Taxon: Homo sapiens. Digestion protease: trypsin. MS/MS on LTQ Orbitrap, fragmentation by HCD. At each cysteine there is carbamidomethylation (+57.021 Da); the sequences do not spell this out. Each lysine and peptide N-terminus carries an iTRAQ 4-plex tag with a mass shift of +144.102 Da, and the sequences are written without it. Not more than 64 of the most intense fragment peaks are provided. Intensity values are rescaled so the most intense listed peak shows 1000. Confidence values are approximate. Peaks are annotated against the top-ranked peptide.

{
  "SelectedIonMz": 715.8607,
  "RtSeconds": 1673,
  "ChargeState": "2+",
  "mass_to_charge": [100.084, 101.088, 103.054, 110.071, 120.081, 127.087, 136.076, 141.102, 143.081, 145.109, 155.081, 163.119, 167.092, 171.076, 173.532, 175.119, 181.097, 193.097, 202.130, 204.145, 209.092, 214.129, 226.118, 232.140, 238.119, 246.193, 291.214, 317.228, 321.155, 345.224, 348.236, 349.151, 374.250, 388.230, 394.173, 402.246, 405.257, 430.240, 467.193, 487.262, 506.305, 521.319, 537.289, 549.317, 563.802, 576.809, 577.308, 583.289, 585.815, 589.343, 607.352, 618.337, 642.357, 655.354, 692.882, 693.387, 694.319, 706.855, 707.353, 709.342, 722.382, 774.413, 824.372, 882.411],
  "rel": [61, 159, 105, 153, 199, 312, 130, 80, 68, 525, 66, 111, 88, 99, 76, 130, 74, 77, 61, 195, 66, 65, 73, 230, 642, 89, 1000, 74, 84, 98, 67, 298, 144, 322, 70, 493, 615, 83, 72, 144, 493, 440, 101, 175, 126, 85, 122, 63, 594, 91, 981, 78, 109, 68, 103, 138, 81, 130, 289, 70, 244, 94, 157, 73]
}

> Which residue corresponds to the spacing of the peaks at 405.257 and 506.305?
A residue mass of 101.048, that of threonine (T), matches the observed gap of 101.048.

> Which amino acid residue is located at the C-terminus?
K = lysine.

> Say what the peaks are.
291.214,y1
405.257,y2
506.305,y3
607.352,y4
722.382,y5
882.411,y6
232.140,b1
345.224,b2
402.246,b3
549.317,b4
709.342,b5
824.372,b6
388.230,y2-NH3
589.343,y4-H2O
204.145,a1
317.228,a2
374.250,a3
521.319,a4
706.855,precursor-H2O²⁺
707.353,precursor-NH3²⁺
120.081,imm F
145.109,whole tag

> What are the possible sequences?
SLGFCDTTNK, 0.99